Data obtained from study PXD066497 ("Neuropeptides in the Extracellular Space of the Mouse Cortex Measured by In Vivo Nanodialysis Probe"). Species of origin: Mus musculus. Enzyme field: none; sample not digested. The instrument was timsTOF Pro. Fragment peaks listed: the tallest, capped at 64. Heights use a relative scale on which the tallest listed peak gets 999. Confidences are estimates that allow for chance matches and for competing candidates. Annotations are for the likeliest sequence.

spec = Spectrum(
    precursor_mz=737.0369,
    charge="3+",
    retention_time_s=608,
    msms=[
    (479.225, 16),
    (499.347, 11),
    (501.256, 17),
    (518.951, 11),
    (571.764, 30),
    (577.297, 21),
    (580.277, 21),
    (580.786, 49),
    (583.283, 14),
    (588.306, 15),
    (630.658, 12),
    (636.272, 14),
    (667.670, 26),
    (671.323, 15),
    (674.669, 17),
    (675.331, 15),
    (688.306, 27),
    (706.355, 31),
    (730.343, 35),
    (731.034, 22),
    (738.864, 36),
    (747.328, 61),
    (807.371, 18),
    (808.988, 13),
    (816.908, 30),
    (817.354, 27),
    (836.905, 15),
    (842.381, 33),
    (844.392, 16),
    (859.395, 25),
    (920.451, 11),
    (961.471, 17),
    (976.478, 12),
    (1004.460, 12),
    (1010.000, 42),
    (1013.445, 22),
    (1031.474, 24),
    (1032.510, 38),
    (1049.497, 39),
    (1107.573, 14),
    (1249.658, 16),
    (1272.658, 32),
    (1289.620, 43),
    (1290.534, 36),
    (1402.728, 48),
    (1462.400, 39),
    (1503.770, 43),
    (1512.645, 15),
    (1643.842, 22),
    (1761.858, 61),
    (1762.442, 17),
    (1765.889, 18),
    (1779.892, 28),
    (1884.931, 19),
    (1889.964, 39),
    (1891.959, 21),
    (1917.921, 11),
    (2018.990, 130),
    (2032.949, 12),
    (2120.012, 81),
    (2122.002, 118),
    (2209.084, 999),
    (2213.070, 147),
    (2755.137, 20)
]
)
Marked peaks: {"807.371": "y7", "920.451": "y8 +L", "1049.497": "y9 +E", "675.331": "y12(2+) +TAK", "961.471": "b8", "1032.510": "b9 +A", "1402.728": "b12 +KEL", "1503.770": "b13 +T", "816.908": "b14(2+) +E", "1761.858": "b15 +E", "1889.964": "b16 +K", "2018.990": "b17 +E", "1010.000": "b17(2+)", "2120.012": "b18 +T", "688.306": "y6-H2O", "1031.474": "y9-H2O", "580.786": "y10-NH3(2+)", "731.034": "p-H2O(3+)", "2209.084": "p"}
ID: SREKMDLTAKELTEEKETA
P(correct): 99%
Modifications: none
Molecular formula: C91H157N25O36S
Theoretical neutral mass: 2208.0944 Da
Precursor error: -2.5 ppm
Cleavages seen: 12 of 18
From protein: Malate dehydrogenase, cytoplasmic (Mdh1, P14152)
Location: 309-327
Residues the ladder does not order: S1-L7